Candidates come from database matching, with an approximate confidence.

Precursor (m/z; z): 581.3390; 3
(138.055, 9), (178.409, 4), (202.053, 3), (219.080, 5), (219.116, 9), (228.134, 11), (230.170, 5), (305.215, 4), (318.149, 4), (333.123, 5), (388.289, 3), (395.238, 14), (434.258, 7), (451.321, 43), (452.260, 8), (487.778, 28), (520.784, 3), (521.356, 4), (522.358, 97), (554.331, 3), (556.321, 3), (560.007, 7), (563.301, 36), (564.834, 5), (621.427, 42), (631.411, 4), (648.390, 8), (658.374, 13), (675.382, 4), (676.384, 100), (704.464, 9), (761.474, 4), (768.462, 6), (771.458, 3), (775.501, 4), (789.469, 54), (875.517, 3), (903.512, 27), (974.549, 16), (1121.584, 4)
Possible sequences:
#1 (tmtpro)-EELLNAM(ox)VAK(tmtpro) (prob. 0.99)
PTMs: a TMTpro tag on the N-terminus, oxidation on M7 and a TMTpro tag on K10 | Elemental formula: C64[13C]14H134N14[15N]4O23S | Theoretical neutral mass: 1740.9941 Da | Precursor error: +0.6 ppm | Intensity explained: 82% | Cleavages seen: 9 of 9 | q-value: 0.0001 | Source protein: Coronin-7 (CORO7, P57737) | Protein positions: 894-903 | Species: Homo sapiens | Observed mass: 1740.995 Da
Peak labels: b3 (676.384), y2 (522.358), b4 (789.469), y1 (451.321), y3 (621.427), b2 (563.301), b5 (903.512), b6 (974.549), b3-H2O (658.374), int LN (228.134), y4-CH4SO (704.464), a3 (648.390), precursor-CH4SO³⁺ (560.007), b1 (434.258), y4 (768.462), int NAM(ox) (333.123), int AM(ox) (219.080), tag ion (305.215), b7 (1121.584), a4 (761.474), y5-CH4SO (775.501), int AM(ox)V (318.149), a5 (875.517), b4-H2O (771.458)

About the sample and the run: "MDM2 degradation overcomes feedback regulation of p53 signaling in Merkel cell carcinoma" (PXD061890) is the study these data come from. The sample comes from Homo sapiens. Proteolytic enzyme: trypsin. Setup: Orbitrap Fusion Lumos, HCD.